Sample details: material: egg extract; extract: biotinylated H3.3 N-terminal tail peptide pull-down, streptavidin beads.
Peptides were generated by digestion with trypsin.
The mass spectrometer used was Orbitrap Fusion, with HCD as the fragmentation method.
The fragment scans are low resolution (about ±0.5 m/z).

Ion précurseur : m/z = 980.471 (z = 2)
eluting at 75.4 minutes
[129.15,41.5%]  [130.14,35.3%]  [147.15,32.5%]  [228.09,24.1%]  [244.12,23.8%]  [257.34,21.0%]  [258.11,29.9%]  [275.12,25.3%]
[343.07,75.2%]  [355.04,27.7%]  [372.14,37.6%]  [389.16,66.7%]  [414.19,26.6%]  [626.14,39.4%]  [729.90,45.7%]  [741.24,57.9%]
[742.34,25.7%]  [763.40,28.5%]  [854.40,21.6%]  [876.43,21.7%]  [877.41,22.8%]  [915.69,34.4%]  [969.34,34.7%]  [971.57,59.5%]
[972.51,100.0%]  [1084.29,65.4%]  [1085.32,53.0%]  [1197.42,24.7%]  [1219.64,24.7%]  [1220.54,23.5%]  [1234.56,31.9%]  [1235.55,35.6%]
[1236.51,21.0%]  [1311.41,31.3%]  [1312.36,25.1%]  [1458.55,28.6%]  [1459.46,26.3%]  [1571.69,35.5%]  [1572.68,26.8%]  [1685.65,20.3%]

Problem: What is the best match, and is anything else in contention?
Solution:
1. RADAPDDLDDLNFLNQK, 99%

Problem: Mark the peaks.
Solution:
- y1, 147.15
- y2, 275.12
- y3, 389.16
- y6, 763.40
- y7, 876.43
- y10, 1219.64
- b2, 228.09
- b3, 343.07
- b4, 414.19
- b6, 626.14
- b7, 741.24
- b8, 854.40
- b9, 969.34
- b10, 1084.29
- b11, 1197.42
- b12, 1311.41
- b13, 1458.55
- b13++, 729.90
- b14, 1571.69
- b15, 1685.65
- y2-NH3, 258.11
- y3-NH3, 372.14
- a1 or y1-H2O, 129.15
- precursor-H2O++, 971.57
- b7 M+1, 742.34
- b10 M+1, 1085.32
- y10 M+1, 1220.54
- b12 M+1, 1312.36
- b13 M+1, 1459.46
- b14 M+1, 1572.68

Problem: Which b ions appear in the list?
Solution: b2, b3, b4, b6, b7, b8, b9, b10, b11, b12, b13, b14 and b15.